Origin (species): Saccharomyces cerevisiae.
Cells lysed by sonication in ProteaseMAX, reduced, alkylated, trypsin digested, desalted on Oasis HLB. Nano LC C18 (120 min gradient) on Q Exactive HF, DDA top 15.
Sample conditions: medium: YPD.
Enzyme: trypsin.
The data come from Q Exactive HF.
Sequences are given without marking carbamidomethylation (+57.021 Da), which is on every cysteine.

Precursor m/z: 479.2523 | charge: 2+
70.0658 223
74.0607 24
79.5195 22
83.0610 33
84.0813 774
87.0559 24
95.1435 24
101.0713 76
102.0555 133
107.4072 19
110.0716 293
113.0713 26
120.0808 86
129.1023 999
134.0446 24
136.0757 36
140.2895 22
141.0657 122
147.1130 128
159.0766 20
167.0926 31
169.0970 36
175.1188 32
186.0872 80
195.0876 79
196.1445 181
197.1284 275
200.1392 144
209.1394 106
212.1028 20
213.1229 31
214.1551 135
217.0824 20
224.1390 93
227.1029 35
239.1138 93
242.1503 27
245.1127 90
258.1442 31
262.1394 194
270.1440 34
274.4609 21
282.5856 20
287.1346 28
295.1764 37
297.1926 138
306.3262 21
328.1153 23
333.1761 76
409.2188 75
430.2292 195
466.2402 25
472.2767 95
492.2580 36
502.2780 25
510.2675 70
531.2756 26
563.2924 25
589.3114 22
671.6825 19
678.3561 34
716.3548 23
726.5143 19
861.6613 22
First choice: QLANTPAKD
Confidence: 99%
Molecular formula: C40H68N12O15; Monoisotopic mass: 956.4927 Da; Error: -2.8 ppm; Explained intensity: 41%; Bonds covered: 6 of 8; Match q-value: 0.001; Cleavage: one end was not made by the enzyme
Peak annotations:
- imm P, 70.07
- imm T, 74.06
- imm K-NH3, 84.08
- imm N, 87.06
- a1+, 101.07
- y1+, 134.04
- a2+, 214.16
- b2-H2O+, 224.14
- b2+, 242.15
- y2-NH3+, 245.11
- y2+, 262.14
- internal-TPA, 270.14
- internal-ANT, 287.13
- b3-H2O+, 295.18
- internal-PAK, 297.19
- y3+, 333.18
- b4-H2O+, 409.22
- y4+, 430.23
- b5-H2O+, 510.27
- y5+, 531.28
- b7-H2O+, 678.36
- y7+, 716.35